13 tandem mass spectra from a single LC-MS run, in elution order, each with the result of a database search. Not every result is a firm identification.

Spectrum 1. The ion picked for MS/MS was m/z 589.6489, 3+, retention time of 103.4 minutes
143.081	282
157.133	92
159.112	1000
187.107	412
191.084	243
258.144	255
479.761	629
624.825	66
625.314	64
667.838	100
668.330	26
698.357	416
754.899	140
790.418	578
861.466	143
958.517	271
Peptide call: SVAIFSDADRHALHVK with an M+1 precursor
Confidence in the match: 90%
Not ruled out: none
Residues whose order the peaks leave open: S1-V2, S6-K16
Matched peaks: 159.112: a2+, 187.107: b2+, 258.144: b3+, 479.761: y8-NH3++, 624.825: y11++, 698.357: y12++, 754.899: y13++, 790.418: y14++, 958.517: y8-NH3+

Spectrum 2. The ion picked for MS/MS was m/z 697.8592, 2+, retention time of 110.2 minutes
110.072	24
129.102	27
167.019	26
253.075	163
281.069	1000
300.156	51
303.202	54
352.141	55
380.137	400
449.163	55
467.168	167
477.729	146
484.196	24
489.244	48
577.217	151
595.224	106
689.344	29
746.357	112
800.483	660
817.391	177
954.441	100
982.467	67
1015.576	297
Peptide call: C[Pyro-carbamidomethyl]HVSQPTLSVGVK
Confidence in the match: 40%
Not ruled out: none
Matched peaks: 110.072: Imm-H, 129.102: y1-H2O+, 253.075: a2+, 281.069: b2+, 303.202: y3+, 352.141: a3+, 380.137: b3+, 467.168: b4+, 577.217: b5-H2O+, 595.224: b5+, 689.344: p-NH3++, 800.483: y8+, 1015.576: y10+

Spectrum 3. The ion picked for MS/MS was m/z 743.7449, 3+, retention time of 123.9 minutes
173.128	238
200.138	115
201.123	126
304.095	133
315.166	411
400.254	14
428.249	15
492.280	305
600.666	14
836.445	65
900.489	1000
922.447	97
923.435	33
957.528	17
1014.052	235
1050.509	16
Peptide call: TVNIPSYQVRPGDVVAVREK with an M+2 precursor
Confidence in the match: 60%
Not ruled out: none
Matched peaks: 173.128: a2+, 201.123: b2+, 315.166: b3+, 400.254: a4+, 428.249: b4+, 900.489: y16++, 1014.052: y18++

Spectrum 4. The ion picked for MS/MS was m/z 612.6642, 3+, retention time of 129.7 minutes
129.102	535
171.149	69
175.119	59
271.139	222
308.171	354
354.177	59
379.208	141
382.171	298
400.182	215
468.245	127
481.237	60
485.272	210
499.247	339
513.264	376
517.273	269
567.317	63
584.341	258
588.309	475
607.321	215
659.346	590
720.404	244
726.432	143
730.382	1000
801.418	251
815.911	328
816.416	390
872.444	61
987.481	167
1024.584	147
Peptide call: GLHAVEIKDAAAAAAEAAR with an M+1 precursor
Confidence in the match: 99%
Not ruled out: none
Residues whose order the peaks leave open: G1-H3, V5-E6, D9-A10, A15-A18
Matched peaks: 175.119: y1+, 308.171: b3+, 379.208: b4+, 517.273: y5+, 588.309: y6+, 607.321: b6+, 659.346: y7+, 720.404: b7+, 730.382: y8+, 801.418: y9+, 987.481: y11+

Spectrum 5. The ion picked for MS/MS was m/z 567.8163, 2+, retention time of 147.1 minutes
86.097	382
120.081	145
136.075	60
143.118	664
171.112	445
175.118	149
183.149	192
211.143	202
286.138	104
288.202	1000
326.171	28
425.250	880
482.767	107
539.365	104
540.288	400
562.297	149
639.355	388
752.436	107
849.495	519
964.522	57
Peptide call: GLDPLVHDIR
Confidence in the match: 50%
Not ruled out: GIDPLVHDIR [50%]
Leucine and isoleucine cannot be told apart here.
Matched peaks, taking the likeliest candidate: 86.097: Imm-L/I, 143.118: a2+, 171.112: b2+, 175.118: y1+, 183.149: int(PL-CO), 211.143: int(PL), 286.138: b3+, 288.202: y2+, 326.171: int(LDP), 425.250: y7++, 482.767: y8++, 540.288: y4+, 562.297: int(PLVHD), 639.355: y5+, 752.436: y6+, 849.495: y7+, 964.522: y8+

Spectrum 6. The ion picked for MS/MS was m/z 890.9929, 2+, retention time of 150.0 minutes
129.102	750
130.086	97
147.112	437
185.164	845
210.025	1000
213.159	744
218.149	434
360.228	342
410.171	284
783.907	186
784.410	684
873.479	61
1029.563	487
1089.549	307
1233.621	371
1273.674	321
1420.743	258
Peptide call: VIFFDKGVIVEQGEAK with an M+2 precursor
Confidence in the match: 90%
Not ruled out: none
Residues whose order the peaks leave open: V1-I2, F4-K6, G7-V8, I9-E14
Matched peaks: 129.102: y1-H2O+, 130.086: y1-NH3+, 147.112: y1+, 185.164: a2+, 213.159: b2+, 218.149: y2+, 360.228: b3+, 410.171: int(FFD), 783.907: y14++, 784.410: y14++ isotope, 873.479: y8+, 1029.563: y10+

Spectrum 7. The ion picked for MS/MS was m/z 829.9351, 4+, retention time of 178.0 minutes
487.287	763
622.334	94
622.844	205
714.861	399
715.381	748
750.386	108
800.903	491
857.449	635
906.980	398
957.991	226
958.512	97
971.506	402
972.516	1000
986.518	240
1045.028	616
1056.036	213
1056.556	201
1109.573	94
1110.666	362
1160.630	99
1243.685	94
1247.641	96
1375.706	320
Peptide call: REGITTLASGLQFEVLTAGEGAKPTREDNVR with an M+1 precursor
Confidence in the match: 70%
Not ruled out: REGITTLASGLQ[Deamidated]FEVLTAGEGAKPTREDNVR [20%]
A deamidated peptide is hard to tell from a heavier isotope of the unmodified one.
Matched peaks, taking the likeliest candidate: 714.861: y13++, 750.386: y14++, 800.903: y15++, 857.449: y16++, 906.980: y17++, 971.506: y18++, 986.518: b10+, 1045.028: y19++

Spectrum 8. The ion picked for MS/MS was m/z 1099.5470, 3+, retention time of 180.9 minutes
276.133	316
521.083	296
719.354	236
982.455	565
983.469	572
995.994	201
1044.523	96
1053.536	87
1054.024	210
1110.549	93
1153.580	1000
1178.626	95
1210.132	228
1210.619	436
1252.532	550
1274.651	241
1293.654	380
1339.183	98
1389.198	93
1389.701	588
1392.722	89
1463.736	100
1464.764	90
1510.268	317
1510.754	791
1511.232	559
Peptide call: FQGGQTEQLSLDGDELLAVDQNGTKQTFVR with an M+2 precursor
Confidence in the match: 70%
Not ruled out: FQGGQTEQ[Deamidated]LSLDGDELLAVDQNGTKQTFVR with an M+1 precursor [20%]
A deamidated peptide is hard to tell from a heavier isotope of the unmodified one.
Matched peaks, taking the likeliest candidate: 276.133: b2+, 995.994: y18++, 1044.523: y19-H2O++, 1053.536: y19++, 1153.580: y21++, 1178.626: y10+, 1210.132: y22++, 1293.654: y11+, 1389.198: y25++, 1389.701: y25++ isotope, 1392.722: y12+, 1463.736: y13+, 1510.268: y28++, 1511.232: b28++

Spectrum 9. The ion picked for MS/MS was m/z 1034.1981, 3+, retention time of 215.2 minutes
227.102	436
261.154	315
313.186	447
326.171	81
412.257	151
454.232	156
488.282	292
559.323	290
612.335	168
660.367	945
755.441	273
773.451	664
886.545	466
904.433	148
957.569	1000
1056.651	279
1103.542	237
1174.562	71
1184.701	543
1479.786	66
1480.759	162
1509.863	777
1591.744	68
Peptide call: AQIVAEYQ[Deamidated]QAAGDTGSPEVQVALLTANINK
Confidence in the match: 80%
Not ruled out: AQIVAEYQQ[Deamidated]AAGDTGSPEVQVALLTANINK [15%]
These differ only in where the modification sits.
Matched peaks, taking the likeliest candidate: 227.102: int(PE), 261.154: y2+, 313.186: b3+, 326.171: int(PEV), 412.257: b4+, 454.232: int(PEVQ), 488.282: y4+, 559.323: y5+, 612.335: b6+, 660.367: y6+, 755.441: y14++, 773.451: y7+, 886.545: y8+, 904.433: b8+, 957.569: y9+, 1056.651: y10+, 1103.542: b10+, 1174.562: b11+, 1184.701: y11+, 1509.863: y14+, 1591.744: b16+

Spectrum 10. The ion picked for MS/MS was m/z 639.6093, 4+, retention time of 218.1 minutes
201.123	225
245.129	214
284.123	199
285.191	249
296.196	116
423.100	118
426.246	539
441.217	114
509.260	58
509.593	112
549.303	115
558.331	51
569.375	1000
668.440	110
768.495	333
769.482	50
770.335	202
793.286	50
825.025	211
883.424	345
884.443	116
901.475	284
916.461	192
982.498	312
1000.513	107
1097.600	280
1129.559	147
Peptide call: C[Carbamidomethyl]DM[Oxidation]IAEGIIGAVKEVGVKVPVVVR with an M+1 precursor
Confidence in the match: 90%
Not ruled out: none
Residues whose order the peaks leave open: C1-M3, I4-G7, G10-K18, P20-R24
Matched peaks: 285.191: y5++, 296.196: int(VPV), 423.100: b3+, 569.375: y5+, 668.440: y6+, 768.495: y15++, 793.286: b7+, 825.025: y16++

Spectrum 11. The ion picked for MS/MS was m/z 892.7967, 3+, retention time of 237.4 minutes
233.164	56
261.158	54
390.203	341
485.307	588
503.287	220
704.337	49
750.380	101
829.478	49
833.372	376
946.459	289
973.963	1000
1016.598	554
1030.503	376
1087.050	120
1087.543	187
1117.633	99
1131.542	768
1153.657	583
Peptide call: IFELILPEPNRGDFEELPDYLR with an M+1 precursor
Confidence in the match: 60%
Not ruled out: none
Matched peaks: 233.164: a2+, 261.158: b2+, 390.203: b3+, 503.287: b4+, 973.963: y16++, 1030.503: y17++, 1087.050: y18++, 1087.543: y18++ isotope

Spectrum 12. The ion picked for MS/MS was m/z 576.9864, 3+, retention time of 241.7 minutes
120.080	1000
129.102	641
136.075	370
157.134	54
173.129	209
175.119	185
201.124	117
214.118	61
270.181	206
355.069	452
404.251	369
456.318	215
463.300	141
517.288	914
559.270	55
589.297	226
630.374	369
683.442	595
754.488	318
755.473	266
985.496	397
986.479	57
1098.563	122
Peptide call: ATLREVADELIGVWR with an M+1 precursor
Confidence in the match: 90%
Not ruled out: none
Residues whose order the peaks leave open: A1-E9, G12-W14
Matched peaks: 175.119: y1+, 270.181: int(IGV), 517.288: y4+, 630.374: y5+, 985.496: b9+

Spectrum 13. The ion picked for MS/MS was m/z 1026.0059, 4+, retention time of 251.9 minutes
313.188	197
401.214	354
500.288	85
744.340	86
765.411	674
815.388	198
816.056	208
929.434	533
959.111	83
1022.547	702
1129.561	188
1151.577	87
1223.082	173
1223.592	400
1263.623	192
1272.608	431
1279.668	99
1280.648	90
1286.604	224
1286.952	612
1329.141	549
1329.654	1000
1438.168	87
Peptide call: LQAFLDADELHEEALDYVAAHGYLTALSINAEDVPER with an M+2 precursor
Confidence in the match: 60%
Not ruled out: none
Matched peaks: 313.188: b3+, 401.214: y3+, 500.288: y4+, 815.388: y7+, 929.434: y8+, 1129.561: y10+, 1286.604: b23++

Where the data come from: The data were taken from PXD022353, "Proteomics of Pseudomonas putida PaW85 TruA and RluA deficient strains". Taxonomy: Pseudomonas putida KT2440. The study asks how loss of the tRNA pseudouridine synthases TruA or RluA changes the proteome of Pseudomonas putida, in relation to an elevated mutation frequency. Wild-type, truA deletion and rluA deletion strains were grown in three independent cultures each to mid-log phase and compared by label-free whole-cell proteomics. Conditions of this sample: strain: PaW85 (KT2440 isogenic); material: whole cells; genotype: wild type; medium: M9 glucose + casamino acids; time: mid-log phase. Digestion: trypsin. The instrument in this experiment was LTQ Orbitrap XL.